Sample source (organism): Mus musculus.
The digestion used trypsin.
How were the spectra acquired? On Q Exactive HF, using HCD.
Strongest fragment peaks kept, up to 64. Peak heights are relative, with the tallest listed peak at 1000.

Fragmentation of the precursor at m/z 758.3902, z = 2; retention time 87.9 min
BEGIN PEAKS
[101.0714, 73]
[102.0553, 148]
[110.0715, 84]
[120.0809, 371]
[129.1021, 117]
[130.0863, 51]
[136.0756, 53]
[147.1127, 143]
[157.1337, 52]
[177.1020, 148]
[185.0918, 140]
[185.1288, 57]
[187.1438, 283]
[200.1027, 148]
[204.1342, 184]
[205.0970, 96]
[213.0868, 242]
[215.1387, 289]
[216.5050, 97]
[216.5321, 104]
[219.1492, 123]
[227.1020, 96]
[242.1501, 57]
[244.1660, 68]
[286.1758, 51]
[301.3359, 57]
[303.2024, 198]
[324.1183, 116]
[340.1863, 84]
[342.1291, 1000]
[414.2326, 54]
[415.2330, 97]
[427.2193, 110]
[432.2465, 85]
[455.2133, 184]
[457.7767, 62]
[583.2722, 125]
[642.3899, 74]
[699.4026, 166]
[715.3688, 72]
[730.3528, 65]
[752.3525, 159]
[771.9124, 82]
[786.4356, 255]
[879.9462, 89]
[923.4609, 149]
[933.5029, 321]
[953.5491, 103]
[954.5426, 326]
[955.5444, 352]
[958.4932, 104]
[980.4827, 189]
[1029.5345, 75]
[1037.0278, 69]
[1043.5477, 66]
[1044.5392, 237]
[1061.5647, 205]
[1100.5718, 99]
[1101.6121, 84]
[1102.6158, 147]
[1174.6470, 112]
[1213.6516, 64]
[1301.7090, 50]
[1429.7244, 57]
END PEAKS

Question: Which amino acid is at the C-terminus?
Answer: That is lysine (K).

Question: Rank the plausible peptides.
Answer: {"DPEIQFSGPLEVGK": "very strong"}

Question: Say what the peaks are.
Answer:
- 101.07: Q immonium
- 102.06: E immonium
- 120.08: F immonium
- 129.10: y1-18
- 130.09: y1-17
- 147.11: y1
- 185.09: a2
- 204.13: y2
- 213.09: b2
- 227.10: internal-PE
- 242.15: internal-IQ
- 286.18: y3-17
- 303.20: y3
- 324.12: b3-18
- 340.19: internal-PEI
- 342.13: b3
- 414.23: y4-18
- 427.22: a4
- 432.25: y4
- 455.21: b4
- 583.27: b5
- 699.40: y7
- 786.44: y8
- 933.50: y9
- 1043.55: y10-18
- 1044.54: y10-17
- 1061.56: y10
- 1174.65: y11

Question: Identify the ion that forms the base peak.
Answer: m/z 342.1291 is b3: the first 3 residues (DPE), charge 1+.

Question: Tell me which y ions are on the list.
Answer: y1, y2, y3, y4, y7, y8, y9, y10 and y11.